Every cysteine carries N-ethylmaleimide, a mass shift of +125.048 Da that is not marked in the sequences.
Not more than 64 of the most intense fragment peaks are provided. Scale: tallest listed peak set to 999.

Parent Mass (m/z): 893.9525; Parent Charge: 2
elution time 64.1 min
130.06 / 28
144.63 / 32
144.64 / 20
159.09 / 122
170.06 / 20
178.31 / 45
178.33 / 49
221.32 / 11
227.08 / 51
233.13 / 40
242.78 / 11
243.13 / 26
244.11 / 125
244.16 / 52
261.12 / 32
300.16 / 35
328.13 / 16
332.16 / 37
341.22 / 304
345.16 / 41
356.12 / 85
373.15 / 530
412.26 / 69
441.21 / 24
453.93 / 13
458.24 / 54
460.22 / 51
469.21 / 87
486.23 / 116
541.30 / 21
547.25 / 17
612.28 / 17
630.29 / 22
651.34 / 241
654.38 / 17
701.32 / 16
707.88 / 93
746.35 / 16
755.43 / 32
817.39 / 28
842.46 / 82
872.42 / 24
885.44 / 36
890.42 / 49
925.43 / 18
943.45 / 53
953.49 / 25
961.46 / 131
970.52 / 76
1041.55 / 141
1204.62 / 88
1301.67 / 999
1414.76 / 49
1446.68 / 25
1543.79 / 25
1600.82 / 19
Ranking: {"WGELPYAQSTIEAPPK": "99%"}
Theoretical neutral mass: 1785.8938 Da | Error: -1.8 ppm | Bond coverage: 14 of 15 | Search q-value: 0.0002 | Order not fixed by the main ion series: P15-K16
Labelled peaks:
- 244.16: y2
- 341.22: y3
- 412.26: y4
- 541.30: y5
- 654.38: y6
- 755.43: y7
- 842.46: y8
- 970.52: y9
- 1041.55: y10
- 1204.62: y11
- 1301.67: y12
- 651.34: y12^2+
- 1414.76: y13
- 707.88: y13^2+
- 1543.79: y14
- 1600.82: y15
- 244.11: b2
- 373.15: b3
- 486.23: b4
- 746.35: b6
- 817.39: b7
- 1446.68: b13
- 953.49: y9-17
- 345.16: a3
- 458.24: a4
- 885.44: prec-17^2+
- 233.13: int(PY-28)
- 243.13: int(EL)
- 261.12: int(PY)
- 300.16: int(GEL)
- 332.16: int(PYA)
- 460.22: int(PYAQ)
- 547.25: int(PYAQS)
- 159.09: immonium W

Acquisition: The study covers Yarrowia lipolytica and Rhodotorula toruloides. The sample: strain: IFO0880; material: cells; method: label-free data-dependent acquisition, Orbitrap Fusion Lumos. Proteolytic enzyme: trypsin. The fragments were produced by HCD.